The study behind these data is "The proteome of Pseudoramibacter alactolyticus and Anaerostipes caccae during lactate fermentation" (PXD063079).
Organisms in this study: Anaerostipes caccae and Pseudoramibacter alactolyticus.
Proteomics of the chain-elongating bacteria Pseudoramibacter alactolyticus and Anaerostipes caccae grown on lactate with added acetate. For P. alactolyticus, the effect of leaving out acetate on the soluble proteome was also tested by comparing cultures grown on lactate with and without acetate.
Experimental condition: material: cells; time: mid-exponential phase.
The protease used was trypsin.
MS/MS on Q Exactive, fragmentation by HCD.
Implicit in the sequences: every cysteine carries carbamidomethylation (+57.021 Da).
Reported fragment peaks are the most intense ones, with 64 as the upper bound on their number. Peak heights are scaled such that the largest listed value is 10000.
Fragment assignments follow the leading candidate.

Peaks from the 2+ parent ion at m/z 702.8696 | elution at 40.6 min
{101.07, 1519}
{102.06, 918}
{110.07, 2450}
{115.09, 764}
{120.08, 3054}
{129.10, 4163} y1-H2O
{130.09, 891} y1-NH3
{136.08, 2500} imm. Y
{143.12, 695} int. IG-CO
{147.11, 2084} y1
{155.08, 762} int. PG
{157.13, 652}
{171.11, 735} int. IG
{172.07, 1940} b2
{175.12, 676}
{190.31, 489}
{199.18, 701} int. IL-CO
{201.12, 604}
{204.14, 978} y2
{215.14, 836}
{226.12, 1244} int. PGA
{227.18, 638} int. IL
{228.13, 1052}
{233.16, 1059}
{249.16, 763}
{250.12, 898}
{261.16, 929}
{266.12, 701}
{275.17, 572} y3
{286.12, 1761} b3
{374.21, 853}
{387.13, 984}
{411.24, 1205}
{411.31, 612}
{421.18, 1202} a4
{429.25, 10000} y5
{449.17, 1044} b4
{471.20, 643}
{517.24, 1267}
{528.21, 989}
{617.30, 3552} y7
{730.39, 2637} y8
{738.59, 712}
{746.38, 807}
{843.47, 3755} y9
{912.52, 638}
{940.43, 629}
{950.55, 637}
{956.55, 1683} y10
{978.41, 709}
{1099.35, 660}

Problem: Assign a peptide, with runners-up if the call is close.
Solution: GNNYILIGMPGAGK
Assignment confidence: confident
Lower-ranked matches: none

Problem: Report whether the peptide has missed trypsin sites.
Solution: Missed sites: 0.